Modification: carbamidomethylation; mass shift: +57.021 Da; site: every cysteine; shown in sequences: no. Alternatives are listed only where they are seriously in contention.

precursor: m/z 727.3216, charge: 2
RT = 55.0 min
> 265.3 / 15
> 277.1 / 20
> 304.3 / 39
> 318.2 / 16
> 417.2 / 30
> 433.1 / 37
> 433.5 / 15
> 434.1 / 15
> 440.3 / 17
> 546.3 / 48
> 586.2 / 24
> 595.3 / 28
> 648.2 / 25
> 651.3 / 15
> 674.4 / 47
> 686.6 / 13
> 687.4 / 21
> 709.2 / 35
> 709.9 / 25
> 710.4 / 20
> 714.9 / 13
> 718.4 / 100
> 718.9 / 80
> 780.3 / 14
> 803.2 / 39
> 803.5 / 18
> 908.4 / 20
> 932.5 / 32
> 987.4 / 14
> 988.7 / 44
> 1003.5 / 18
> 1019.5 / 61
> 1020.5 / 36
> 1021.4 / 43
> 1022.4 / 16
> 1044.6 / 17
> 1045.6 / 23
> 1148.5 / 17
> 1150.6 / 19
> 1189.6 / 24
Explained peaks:
304.3 y2
433.1 y3
546.3 y4
674.4 y5
803.2 y6
932.5 y7
1019.5 y8
1148.5 y9
648.2 y10 2+
651.3 b6
780.3 b7
908.4 b8
1021.4 b9
1150.6 b10
417.2 b4-H2O
1003.5 b9-H2O
718.4 parent-H2O 2+
1020.5 y8 isotope
1022.4 b9 isotope
Likeliest peptide: GTFESEEQLEER
Probability: 99%
Chemical formula: C60H92N16O26; Intensity explained: 57%; Bonds covered: 9 of 11; Measured neutral mass: 1452.629 Da; Order taken from the database: G1-T2, E11-R12

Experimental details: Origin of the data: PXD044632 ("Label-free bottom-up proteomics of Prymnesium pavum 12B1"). The sample was obtained from Prymnesium parvum. Recorded for this sample: strain: 12B1; material: lyophilized cell pellet; extract: tryptic peptides (urea/SDS lysate). Enzyme: trypsin. The peptide ions were fragmented by CID; the mass spectrometer was Orbitrap Fusion. MS2 resolution: low (0.5 m/z tolerance).